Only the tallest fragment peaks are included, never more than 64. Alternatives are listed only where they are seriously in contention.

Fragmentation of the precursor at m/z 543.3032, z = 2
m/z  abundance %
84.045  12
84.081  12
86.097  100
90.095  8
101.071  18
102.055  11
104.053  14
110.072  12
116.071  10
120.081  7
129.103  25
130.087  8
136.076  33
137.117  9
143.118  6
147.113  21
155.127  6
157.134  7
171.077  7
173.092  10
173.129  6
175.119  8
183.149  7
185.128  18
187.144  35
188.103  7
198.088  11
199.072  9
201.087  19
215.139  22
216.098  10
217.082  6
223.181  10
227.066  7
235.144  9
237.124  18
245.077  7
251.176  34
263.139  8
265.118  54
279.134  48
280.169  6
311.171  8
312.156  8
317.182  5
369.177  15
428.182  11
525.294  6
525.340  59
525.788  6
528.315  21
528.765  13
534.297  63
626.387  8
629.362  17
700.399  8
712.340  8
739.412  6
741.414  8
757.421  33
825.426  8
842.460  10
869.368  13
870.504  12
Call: QSLGATPNGLK - 99%
Modifications: none
Formula: C46H80N14O16
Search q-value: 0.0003
Taxon: Drosophila melanogaster
Observed mass: 1084.592 Da
Order not fixed by the main ion series: Q1-S2, P7-L10
Peak assignments:
Q-NH3 immonium 84.045
K-NH3 immonium 84.081
L/I immonium 86.097
a1 101.071
y1-H2O 129.103
y1-NH3 130.087
y1 147.113
a2 188.103
b2-H2O 198.088
b2-NH3 199.072
b2 216.098
b3-H2O 311.171
b3-NH3 312.156
b4-NH3 369.177
y5 528.315
prec-H2O^2 534.297
y6 629.362
y7 700.399
y8-H2O 739.412
y8 757.421
y9 870.504

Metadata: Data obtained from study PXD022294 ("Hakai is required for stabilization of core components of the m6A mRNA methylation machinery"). The material is from Drosophila melanogaster. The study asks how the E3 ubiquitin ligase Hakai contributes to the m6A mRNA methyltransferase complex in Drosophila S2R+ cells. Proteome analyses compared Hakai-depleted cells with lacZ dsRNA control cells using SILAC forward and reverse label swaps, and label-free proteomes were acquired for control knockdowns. Conditions of this sample: strain: S2R+; material: cells; silac mix: Hakai knockdown (heavy) vs lacZ control knockdown (light), forward. For digestion, trypsin was used. Instrument: Q Exactive Plus; fragmentation: HCD.